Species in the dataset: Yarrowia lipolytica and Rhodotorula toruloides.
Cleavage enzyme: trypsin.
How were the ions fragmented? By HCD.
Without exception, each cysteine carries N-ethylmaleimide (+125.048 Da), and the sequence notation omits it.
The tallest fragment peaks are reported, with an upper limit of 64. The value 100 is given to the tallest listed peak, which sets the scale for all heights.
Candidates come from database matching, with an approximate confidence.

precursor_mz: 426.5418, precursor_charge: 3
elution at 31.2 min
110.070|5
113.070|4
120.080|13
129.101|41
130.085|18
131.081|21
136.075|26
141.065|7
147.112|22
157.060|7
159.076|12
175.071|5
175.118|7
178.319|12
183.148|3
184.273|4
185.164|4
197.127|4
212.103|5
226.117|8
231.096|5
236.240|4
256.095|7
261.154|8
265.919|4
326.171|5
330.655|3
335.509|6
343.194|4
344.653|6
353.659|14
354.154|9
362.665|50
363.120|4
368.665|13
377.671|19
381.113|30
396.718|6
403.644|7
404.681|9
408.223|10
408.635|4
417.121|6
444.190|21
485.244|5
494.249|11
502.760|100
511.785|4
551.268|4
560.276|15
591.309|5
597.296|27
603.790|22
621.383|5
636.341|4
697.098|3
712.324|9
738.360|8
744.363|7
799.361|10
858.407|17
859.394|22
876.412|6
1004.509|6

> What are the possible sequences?
  ASDPDRIDFNK, 99%

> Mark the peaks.
502.760: y8²⁺, 129.101: y1-H2O, 597.296: internal PDRID, 147.112: y1, 603.790: y10²⁺, 131.081: y2²⁺, 130.085: y1-NH3, 560.276: y9²⁺, 120.080: imm(F), 159.076: b2, 494.249: y8-NH3²⁺, 408.223: y3, 261.154: y2, 744.363: internal PDRIDF, 141.065: b2-H2O, 256.095: b3-H2O, 335.509: y8³⁺, 396.718: y6²⁺, 1004.509: y8, 636.341: y5, 551.268: y9-H2O²⁺